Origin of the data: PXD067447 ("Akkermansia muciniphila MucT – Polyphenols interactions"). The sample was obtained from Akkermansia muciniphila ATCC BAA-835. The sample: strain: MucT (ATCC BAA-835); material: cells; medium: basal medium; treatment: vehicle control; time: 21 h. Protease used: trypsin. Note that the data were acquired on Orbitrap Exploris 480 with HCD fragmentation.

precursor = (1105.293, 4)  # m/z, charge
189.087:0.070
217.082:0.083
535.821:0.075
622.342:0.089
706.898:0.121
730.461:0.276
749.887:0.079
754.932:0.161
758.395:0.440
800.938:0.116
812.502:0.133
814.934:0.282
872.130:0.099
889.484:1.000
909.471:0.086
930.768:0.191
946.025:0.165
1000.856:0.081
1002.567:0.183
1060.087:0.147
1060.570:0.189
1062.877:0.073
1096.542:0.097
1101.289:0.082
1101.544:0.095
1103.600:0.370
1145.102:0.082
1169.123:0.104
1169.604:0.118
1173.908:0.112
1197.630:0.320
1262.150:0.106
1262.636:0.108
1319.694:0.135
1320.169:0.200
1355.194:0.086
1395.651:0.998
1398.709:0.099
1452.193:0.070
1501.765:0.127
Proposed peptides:
- SEPSRFKIDLLNDIPEDEEISLYRNGDFTDLCAGPHVGR - low
Observed mass: 4417.143 Da
Labelled peaks: 622.342 = y6, 909.471 = y9, 1395.651 = y25 2+, 930.768 = y25 3+, 1452.193 = y26 2+, 217.082 = b2, 758.395 = b13 2+, 814.934 = b14 2+, 749.887 = b13-NH3 2+, 1262.150 = b22-H2O 2+, 1262.636 = b22-NH3 2+, 189.087 = a2